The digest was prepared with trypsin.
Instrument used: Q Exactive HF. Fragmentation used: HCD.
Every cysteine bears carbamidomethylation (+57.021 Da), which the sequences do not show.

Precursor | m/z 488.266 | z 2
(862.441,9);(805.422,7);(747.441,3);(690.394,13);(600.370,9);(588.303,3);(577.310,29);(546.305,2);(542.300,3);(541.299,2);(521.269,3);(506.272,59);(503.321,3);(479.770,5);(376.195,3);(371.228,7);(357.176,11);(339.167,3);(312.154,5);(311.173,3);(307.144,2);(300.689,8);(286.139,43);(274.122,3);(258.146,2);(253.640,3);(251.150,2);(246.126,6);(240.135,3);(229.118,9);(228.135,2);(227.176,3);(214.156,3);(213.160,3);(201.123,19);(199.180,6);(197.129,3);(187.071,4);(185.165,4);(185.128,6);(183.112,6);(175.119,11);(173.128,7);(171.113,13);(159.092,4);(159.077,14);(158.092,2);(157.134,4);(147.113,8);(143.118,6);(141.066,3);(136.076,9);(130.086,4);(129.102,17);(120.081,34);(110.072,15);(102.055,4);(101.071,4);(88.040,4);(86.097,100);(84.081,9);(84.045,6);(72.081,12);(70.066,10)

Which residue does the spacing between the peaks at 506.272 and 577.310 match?
Observed 71.038, residue mass 71.037, matched to alanine (A).

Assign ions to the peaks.
175.119 (y1 +R), 506.272 (y4 +PSF), 253.640 (y4++), 577.310 (y5 +A), 690.394 (y6 +L), 805.422 (y7 +D), 862.441 (y8 +G), 171.113 (b2 +LG), 286.139 (b3 +D), 158.092 (y1-NH3), 143.118 (a2), 258.146 (a3), 157.134 (internal LA-CO), 185.128 (internal LA), 201.123 (internal DL-CO), 229.118 (internal DL), 357.176 (internal GDLA), 70.066 (immonium P), 86.097 (immonium L/I), 88.040 (immonium D), 120.081 (immonium F)

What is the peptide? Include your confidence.
1) LGDLAPSFR	confident, 99%

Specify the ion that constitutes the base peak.
The m/z 86.097 peak is immonium L/I, meaning the immonium ion of leucine or isoleucine.

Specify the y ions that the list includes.
y1, y4, y5, y6, y7 and y8.

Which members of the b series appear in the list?
b2 and b3.

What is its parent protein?
Perilipin-4 (Plin4, O88492), residues 1228 to 1236.